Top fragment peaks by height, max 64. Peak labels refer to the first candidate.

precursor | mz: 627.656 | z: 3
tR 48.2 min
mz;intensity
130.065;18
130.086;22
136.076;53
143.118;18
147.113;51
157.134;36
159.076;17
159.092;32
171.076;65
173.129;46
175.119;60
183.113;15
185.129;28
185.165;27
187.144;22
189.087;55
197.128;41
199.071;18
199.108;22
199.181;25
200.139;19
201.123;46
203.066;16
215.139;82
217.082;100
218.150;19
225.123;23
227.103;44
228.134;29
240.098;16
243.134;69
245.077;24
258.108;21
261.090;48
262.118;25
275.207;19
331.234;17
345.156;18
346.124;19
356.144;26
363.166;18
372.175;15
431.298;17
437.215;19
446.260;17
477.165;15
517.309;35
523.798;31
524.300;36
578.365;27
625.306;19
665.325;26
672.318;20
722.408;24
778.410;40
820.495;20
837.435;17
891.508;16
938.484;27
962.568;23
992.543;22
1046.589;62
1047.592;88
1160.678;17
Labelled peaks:
mz,ion
130.086,y1-NH3
136.076,immonium Y
147.113,y1
173.129,a2
183.113,b2-H2O
200.139,y2-H2O
201.123,b2
218.150,y2
331.234,y3
446.260,y4
672.318,b6
722.408,y6
837.435,y7
938.484,y8
Ranking:
#1 VTDELNISATDYLDIAK, 0.99
PTMs: none
Chemical formula: C82H133N19O31
Matched intensity: 20%
Bonds covered: 9 of 16
Source protein: Nucleoid-associated protein VSAL_I1059 (VSAL_I1059, B6EIV0)
Protein positions: 130-146
Precursor neutral mass: 1879.946 Da
Residues the ladder does not order: V1-T2, D3-N6, I7-A9, Y12-L13
Probable co-eluting peptide: FNTILLDFDR [z=2] - y1 175.119, b2 262.118, b3 363.166, y3 437.215, y5 665.325, y6 778.410, y8 992.543

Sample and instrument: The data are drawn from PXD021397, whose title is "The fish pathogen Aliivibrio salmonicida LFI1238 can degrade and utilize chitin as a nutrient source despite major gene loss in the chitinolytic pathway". The origin of the sample is Aliivibrio salmonicida LFI1238. Sample details: strain: LFI1238; medium: minimal medium with 1% beta-chitin as sole carbon source; time: mid-exponential phase. Enzyme used for proteolysis: trypsin. Spectra were acquired by HCD fragmentation; the instrument was Q Exactive.